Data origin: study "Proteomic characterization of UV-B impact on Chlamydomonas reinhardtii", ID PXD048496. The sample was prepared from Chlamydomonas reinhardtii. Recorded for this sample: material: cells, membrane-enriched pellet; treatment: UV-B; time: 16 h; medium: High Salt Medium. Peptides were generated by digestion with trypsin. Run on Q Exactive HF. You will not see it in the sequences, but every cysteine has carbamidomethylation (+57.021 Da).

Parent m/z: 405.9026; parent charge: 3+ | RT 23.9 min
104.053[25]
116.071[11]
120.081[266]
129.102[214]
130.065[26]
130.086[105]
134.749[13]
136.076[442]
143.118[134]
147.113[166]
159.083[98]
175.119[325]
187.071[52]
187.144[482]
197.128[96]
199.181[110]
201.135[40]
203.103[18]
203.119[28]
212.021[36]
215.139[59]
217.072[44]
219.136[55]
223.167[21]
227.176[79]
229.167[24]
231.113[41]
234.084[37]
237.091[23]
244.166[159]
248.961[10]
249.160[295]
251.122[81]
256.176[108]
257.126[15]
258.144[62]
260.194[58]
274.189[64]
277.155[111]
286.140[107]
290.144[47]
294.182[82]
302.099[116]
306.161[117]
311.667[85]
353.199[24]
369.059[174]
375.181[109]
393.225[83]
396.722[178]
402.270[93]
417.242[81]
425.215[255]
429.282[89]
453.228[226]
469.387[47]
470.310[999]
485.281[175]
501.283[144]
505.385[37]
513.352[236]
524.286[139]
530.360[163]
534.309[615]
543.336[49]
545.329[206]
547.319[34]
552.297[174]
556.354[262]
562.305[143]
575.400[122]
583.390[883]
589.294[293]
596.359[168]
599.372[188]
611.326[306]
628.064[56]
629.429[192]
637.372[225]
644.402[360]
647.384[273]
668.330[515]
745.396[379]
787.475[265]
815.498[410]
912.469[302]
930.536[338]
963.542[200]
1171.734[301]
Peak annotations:
* 147.113 = y1 +K
* 402.270 = y4 +LAA
* 530.360 = y5 +K
* 629.429 = y6 +V
* 815.498 = y8 +DA
* 930.536 = y9 +D
* 501.283 = y10++ +A
* 215.139 = b2 +TI
* 129.102 = y1-H2O
* 130.086 = y1-NH3
* 197.128 = b2-H2O
* 668.330 = b7-H2O
* 187.144 = a2
Sequence: TIADDAVKLAAK
Confidence: 99%
Chemical formula: C53H94N14O18 | Error: -0.9 ppm | Bond coverage: 7 of 11 | Organism: Chlamydomonas reinhardtii | Neutral mass: 1214.686 Da